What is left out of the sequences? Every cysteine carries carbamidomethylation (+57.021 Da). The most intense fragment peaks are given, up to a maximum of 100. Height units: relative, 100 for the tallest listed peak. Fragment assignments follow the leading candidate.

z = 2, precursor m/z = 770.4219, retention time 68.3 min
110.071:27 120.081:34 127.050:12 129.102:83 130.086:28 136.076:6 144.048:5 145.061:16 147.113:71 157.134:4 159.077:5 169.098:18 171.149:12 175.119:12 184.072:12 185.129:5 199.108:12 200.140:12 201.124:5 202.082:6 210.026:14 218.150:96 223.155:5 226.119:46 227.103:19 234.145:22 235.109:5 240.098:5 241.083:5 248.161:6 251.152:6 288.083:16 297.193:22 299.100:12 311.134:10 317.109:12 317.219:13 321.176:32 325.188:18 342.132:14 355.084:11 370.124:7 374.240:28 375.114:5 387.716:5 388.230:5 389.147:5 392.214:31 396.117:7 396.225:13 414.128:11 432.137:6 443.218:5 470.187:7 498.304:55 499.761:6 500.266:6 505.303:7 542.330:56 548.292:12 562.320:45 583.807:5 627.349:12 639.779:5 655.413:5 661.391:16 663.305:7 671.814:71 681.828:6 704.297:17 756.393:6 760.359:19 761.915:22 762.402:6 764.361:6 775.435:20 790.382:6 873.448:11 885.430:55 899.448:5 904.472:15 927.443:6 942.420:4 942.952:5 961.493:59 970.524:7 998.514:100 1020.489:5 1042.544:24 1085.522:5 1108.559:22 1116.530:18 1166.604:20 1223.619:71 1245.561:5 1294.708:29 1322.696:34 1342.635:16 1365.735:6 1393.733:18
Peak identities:
- y1-H2O, 129.102
- y1-NH3, 130.086
- y1, 147.113
- PA internal, 169.098
- y2-H2O, 200.140
- y2-NH3, 201.124
- y2, 218.150
- PAG internal, 226.119
- y3, 317.219
- PAGV internal, 325.188
- y4, 374.240
- PAGVA internal, 396.225
- b7²⁺, 443.218
- b4, 498.304
- b8²⁺, 499.761
- b8²⁺ isotope, 500.266
- y6, 542.330
- b9²⁺, 548.292
- b10²⁺, 583.807
- b5, 627.349
- y7, 655.413
- b6, 756.393
- precursor-NH3²⁺, 761.915
- b7, 885.430
- a8, 970.524
- b8, 998.514
- y10, 1042.544
- b10, 1166.604
- b11, 1223.619
- a12, 1294.708
- b12, 1322.696
- y13-H2O, 1365.735
- b13, 1393.733
Call: RLIDEEELPAGVAK (near certain, 99%)
Modified residues: none; Calculated mass: 1538.8304 Da; Mass error: -0.8 ppm; Backbone bonds with an ion: 10 of 13; Source protein: Uncharacterized protein (NEMVEDRAFT_v1g197490, A7RI76); Protein positions: 491-504; Precursor neutral mass: 1538.829 Da; Residues whose order the peaks leave open: R1-D4
Likely interfering peptide: GSGDDFGENVGLASSK/2 at m/z 770.35, with b2 145.061, b3 202.082, y2 234.145, b4 317.109, y3 321.176, y4 392.214, b5 432.137, y6 562.320, y7 661.391, y8 775.435, y9 904.472, y10 961.493, y11 1108.559

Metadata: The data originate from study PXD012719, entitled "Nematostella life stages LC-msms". The sample was sourced from Nematostella vectensis. Protease: trypsin. Which instrument and fragmentation? Q Exactive and HCD.